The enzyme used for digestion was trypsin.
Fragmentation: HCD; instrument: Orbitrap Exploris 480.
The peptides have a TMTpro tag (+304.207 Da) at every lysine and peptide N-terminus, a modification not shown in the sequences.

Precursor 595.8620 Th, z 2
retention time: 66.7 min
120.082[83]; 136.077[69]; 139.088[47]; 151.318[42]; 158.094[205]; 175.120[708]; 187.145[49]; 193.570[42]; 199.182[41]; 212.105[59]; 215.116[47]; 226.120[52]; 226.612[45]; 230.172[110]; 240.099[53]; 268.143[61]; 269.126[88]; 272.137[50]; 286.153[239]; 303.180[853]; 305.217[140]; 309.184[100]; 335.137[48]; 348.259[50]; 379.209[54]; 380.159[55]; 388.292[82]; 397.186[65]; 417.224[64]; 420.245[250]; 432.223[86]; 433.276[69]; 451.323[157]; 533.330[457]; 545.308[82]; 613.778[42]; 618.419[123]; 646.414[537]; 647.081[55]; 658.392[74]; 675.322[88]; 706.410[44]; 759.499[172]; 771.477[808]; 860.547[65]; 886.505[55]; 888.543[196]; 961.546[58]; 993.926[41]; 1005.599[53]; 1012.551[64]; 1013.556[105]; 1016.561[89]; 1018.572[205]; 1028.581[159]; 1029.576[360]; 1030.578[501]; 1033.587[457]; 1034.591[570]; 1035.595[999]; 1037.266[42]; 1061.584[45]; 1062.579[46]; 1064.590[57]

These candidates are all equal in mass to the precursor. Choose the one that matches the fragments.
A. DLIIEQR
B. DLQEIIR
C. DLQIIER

Which one? A, DLIIEQR. The counts of b and y ions that match are 11 for A, 5 for B and 5 for C.

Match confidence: 99%
Fragment annotation:
mz,ion
158.094,y1-NH3
175.120,y1
286.153,y2-NH3
303.180,y2
305.217,tag ion
420.245,b1
432.223,y3
533.330,b2
545.308,y4
618.419,a3
646.414,b3
658.392,y5
759.499,b4
771.477,y6
860.547,a5
888.543,b5